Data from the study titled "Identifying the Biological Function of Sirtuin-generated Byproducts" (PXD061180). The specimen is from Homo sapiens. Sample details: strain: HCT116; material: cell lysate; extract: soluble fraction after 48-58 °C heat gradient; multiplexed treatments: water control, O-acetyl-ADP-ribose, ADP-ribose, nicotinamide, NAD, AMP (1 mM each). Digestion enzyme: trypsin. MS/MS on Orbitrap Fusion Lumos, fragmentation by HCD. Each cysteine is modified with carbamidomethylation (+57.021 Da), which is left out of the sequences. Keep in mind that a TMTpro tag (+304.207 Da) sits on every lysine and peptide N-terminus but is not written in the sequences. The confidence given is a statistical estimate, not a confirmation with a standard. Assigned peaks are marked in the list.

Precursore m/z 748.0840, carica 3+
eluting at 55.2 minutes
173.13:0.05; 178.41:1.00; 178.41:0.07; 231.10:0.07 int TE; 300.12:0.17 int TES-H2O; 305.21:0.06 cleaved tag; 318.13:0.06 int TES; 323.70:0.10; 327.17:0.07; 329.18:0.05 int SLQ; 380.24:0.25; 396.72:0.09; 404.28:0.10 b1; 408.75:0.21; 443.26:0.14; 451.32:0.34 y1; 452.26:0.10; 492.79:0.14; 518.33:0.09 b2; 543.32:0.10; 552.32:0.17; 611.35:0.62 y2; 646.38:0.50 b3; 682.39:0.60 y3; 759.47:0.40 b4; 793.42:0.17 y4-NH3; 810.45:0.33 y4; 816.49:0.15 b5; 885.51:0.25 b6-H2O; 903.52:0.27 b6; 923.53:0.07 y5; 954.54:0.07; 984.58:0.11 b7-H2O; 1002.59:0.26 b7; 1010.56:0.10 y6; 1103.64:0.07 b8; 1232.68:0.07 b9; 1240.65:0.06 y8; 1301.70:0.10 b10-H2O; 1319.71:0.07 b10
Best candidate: VNQIGSVTESLQACK (likely) / VNQIGSVTESIQACK (unlikely)
Observed mass: 2241.230 Da